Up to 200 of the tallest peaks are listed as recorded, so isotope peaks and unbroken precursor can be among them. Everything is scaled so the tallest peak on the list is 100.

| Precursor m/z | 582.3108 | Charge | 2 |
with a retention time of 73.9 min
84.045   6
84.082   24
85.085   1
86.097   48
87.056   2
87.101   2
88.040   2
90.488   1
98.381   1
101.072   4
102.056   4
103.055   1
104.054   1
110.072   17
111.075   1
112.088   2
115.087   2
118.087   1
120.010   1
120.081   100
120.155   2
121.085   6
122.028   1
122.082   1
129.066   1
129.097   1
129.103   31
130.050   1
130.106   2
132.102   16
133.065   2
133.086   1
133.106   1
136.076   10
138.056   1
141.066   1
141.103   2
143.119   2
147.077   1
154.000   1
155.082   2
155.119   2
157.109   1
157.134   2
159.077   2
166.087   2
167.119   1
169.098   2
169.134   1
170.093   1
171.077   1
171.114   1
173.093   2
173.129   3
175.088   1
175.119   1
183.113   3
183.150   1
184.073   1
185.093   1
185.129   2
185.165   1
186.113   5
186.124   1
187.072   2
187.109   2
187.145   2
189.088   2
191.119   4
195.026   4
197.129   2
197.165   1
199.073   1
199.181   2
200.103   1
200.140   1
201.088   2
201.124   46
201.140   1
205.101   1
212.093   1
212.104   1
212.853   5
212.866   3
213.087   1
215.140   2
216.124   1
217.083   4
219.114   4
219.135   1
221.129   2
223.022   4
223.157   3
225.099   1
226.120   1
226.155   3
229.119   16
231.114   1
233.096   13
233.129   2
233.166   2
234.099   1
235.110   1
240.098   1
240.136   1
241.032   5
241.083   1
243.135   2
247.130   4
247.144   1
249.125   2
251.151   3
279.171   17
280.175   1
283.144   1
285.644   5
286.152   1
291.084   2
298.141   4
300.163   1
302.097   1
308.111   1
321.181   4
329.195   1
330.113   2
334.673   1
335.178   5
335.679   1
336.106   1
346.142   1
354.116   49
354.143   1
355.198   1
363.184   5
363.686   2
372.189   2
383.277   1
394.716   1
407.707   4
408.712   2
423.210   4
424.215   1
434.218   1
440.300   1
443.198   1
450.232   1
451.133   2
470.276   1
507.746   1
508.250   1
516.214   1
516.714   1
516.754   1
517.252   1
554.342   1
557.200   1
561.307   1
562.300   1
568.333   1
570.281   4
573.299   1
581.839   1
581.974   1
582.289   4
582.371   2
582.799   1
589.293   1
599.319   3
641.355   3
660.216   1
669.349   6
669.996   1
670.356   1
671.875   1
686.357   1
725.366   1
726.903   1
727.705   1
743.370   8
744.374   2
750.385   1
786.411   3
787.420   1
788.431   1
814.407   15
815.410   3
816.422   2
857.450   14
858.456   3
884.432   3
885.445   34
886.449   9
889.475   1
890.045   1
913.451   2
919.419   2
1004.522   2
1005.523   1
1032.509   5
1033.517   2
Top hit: REAIESGAAFL (almost certain, 98%)
Mods: none
Chemical formula: C51H82N14O17
Calculated mass: 1162.5982 Da
Error: +7.6 ppm
Cleavages seen: 7 of 10
Organism: Homo sapiens
Fragment assignments:
imm(F)	120.081
imm(L/I)	86.097
b9	885.445
y2	279.171
y1	132.102
b8	814.407
a9	857.450
b9 M+1	886.449
b7	743.370
imm(E-18)	84.045
imm(F) M+1	121.085
b10	1032.509
b7-18(2+)	363.184
imm(E)	102.056
b8(2+)	407.707
a9 M+1	858.456
b8 M+1	815.410
a8	786.411
b5	599.319
a10	1004.522
b7(2+)	372.189
b10 M+1	1033.517
imm(L/I) M+1	87.101
imm(R-17)	112.088
b7 M+1	744.374
b7-18(2+) M+1	363.686
precursor-18(2+)	573.299
y2 M+1	280.175
b4	470.276
b5(2+)	300.163
a10 M+1	1005.523
internal GAA	200.103
b2	286.152
b6-18(2+)	334.673
a3	329.195
y1 M+1	133.106
b7-18	725.366
a8 M+1	787.420
b9-18(2+)	434.218

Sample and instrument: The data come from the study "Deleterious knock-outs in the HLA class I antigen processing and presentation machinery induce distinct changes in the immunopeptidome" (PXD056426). The sample originates from Homo sapiens. Experimental condition: strain: HAP1; material: cultured cells; extract: HLA class I immunopeptides (W6/32 immunoprecipitation). Enzyme: none (no digestion step). The mass spectrometer used was Q Exactive HF, with HCD as the fragmentation method.